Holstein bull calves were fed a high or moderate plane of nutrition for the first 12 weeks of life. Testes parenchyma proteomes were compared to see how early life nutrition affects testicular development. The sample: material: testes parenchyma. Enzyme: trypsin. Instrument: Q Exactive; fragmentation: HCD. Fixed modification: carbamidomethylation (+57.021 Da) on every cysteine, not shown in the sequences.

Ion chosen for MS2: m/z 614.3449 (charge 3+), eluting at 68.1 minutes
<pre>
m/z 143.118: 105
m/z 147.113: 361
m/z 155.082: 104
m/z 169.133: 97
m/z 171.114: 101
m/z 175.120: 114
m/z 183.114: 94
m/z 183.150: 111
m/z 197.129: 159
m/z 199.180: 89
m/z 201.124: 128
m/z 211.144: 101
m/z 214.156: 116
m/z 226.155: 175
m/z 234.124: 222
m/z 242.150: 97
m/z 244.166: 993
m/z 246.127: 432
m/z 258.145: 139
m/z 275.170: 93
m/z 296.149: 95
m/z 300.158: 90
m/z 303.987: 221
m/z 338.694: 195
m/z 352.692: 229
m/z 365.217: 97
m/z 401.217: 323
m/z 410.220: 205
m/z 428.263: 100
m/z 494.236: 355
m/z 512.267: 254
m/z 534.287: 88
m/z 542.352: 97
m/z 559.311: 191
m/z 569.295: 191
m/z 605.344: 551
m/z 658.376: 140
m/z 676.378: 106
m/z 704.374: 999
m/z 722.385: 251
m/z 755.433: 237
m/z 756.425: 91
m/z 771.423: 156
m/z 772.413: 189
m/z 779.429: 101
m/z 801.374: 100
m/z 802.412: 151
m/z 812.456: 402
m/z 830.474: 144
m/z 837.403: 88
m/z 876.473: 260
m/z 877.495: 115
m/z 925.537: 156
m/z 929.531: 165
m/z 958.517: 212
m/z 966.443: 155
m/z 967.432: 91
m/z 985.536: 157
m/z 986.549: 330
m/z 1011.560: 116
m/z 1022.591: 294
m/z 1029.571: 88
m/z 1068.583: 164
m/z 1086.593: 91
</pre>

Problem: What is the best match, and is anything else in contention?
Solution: {"EPERPLPPLGPVTVDPK": "99%"}

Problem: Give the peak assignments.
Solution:
int(LG-28)	143.118
y1	147.113
int(GP)	155.082
int(PV-28)	169.133
int(LG)	171.114
int(VT-18)	183.114
int(PL-28)	183.150
int(PV)	197.129
int(VT)	201.124
int(PL)	211.144
y2-18	226.155
y2	244.166
b5-18^2	296.149
b6-18^2	352.692
int(PPLG)	365.217
b7-18^2	401.217
b7^2	410.220
b4-18	494.236
y5	559.311
y6	658.376
b6-18	704.374
b6	722.385
y7	755.433
b7-17	802.412
y8	812.456
y9	925.537
b9-18	1011.560
y10	1022.591
b9	1029.571
b10-18	1068.583
b10	1086.593

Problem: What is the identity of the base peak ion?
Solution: For m/z 704.374, the assignment is b6-18: the first 6 residues (EPERPL), charge 1+ after loss of water.